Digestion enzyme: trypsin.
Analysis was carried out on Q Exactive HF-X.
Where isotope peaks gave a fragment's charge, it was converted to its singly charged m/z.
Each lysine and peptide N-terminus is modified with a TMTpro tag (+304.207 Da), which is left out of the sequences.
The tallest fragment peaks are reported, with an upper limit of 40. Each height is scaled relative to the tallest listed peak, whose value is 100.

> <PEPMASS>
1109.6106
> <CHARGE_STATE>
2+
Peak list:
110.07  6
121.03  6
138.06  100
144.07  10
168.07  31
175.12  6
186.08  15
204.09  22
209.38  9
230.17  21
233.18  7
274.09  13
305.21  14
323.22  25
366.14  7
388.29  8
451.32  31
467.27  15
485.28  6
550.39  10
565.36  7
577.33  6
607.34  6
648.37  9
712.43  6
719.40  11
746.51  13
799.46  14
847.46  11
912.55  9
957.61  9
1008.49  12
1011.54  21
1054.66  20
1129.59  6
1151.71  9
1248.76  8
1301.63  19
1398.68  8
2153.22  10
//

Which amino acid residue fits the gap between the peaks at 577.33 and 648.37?
The distance between the peaks is 71.04, which fits the residue mass of alanine (A), 71.04.

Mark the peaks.
451.32 -> y1 +K, 565.36 -> y2 +N, 712.43 -> y3 +F, 799.46 -> y4 +S, 912.55 -> y5 +L, 577.33 -> b3 +GNT, 648.37 -> b4 +A, 719.40 -> b5 +A, 847.46 -> b6 +Q, 1129.59 -> b9-CH4SO, 305.21 -> whole tag

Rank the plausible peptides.
GNTAAQM[Oxidation]AQILSFNK
Estimated confidence: 99%